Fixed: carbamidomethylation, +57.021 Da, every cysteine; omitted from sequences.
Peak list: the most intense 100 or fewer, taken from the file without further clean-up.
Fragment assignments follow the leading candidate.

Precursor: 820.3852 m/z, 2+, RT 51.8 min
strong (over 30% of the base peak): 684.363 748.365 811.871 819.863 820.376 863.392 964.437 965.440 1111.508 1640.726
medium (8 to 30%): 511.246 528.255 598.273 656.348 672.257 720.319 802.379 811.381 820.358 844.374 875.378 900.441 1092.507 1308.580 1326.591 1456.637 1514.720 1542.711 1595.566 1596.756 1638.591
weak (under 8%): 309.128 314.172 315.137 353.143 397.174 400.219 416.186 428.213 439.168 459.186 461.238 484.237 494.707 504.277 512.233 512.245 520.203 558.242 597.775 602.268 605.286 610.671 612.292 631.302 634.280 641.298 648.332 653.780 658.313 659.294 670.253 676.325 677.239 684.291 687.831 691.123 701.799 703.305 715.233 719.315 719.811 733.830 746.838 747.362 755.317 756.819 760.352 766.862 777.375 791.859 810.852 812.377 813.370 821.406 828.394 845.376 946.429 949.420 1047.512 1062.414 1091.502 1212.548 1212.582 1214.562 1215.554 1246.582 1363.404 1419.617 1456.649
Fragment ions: b3 at 314.172, y3-NH3 at 400.219, b4 at 428.213, y4 at 504.277, b5-H2O at 511.246, b5-NH3 at 512.233, b5-H2O iso1 at 512.245, y10-H2O²⁺ at 597.775, y10-NH3²⁺ at 598.273, y5-NH3 at 634.280, a6 at 648.332, b6-H2O at 658.313, b6-NH3 at 659.294, b6 at 676.325, y6-CH4SO at 684.363, y12-H2O²⁺ at 719.315, y12-NH3²⁺ at 719.811, y6 at 748.365, b7-NH3 at 760.352, b7 at 777.375, precursor-H2O²⁺ at 811.381, precursor-NH3²⁺ at 811.871, precursor-NH3²⁺ iso1 at 812.377, y7 at 863.392, b8-NH3 at 875.378, y8-CH4SO at 900.441, y8-H2O at 946.429, y8 at 964.437, y8 iso1 at 965.440, y9-CH4SO at 1047.512, y9 at 1111.508, y10 at 1212.548, y11-H2O at 1308.580, y11 at 1326.591
Candidates, best first:
#1 AIENTFTDPM(+15.99)SEIR (0.99)
Mods: oxidation on M10 | Calculated mass: 1638.7559 Da | Explained intensity: 54% | Order not fixed by the main ion series: A1-E3, P9-M10, S11-R14

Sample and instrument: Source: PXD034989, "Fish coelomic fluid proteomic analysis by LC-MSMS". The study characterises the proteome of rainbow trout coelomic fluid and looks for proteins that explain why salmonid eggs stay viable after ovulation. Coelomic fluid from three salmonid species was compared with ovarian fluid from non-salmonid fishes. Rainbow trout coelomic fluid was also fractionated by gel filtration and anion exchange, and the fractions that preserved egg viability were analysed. For digestion, trypsin was used. The peptides were measured on timsTOF Pro.